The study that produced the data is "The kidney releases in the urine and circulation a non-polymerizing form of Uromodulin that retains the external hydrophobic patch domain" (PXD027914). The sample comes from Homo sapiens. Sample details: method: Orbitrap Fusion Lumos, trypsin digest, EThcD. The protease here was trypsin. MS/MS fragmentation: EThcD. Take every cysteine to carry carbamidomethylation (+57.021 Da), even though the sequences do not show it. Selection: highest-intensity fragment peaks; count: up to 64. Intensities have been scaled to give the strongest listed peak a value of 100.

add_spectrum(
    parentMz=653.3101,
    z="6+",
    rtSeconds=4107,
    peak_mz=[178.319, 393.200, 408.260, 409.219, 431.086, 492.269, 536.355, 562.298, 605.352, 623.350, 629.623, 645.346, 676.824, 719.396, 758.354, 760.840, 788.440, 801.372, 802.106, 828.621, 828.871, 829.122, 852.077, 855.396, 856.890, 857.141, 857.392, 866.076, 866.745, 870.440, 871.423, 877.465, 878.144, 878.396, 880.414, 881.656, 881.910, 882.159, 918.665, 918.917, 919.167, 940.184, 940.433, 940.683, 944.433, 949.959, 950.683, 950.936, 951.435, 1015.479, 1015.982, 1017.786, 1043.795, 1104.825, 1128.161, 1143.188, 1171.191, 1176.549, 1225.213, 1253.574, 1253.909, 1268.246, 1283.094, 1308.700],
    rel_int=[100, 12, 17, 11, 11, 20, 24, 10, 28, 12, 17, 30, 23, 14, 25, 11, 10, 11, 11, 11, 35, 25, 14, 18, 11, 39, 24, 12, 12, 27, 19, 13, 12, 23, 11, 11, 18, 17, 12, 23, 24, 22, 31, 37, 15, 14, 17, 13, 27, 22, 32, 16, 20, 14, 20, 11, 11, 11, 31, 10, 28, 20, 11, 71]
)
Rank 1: VKYKDHSPCYGYQWLSEEHQDAYHSANLVFSR (0.90)
PTMs: only the fixed ones
Error: +6.7 ppm
Backbone bonds with an ion: 11 of 31
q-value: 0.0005
Precursor neutral mass: 3913.817 Da
Stretches of unproven order: V1-Y3, D5-H6, S7-G11, Q13-S16, E17-H24, S25-A26, F30-R32
Annotation:
mz,ion
409.219,y(3)
393.200,z(3)
492.269,z(4)
605.352,z(5)
719.396,z(6)
877.465,z(8)
629.623,z(16) 3+
855.396,z(21) 3+
408.260,c(3)
536.355,c(4)
788.440,c(6)
676.824,c(11) 2+
758.354,c(12) 2+
1015.479,c(16) 2+
1015.982,c(16) 2+ isotope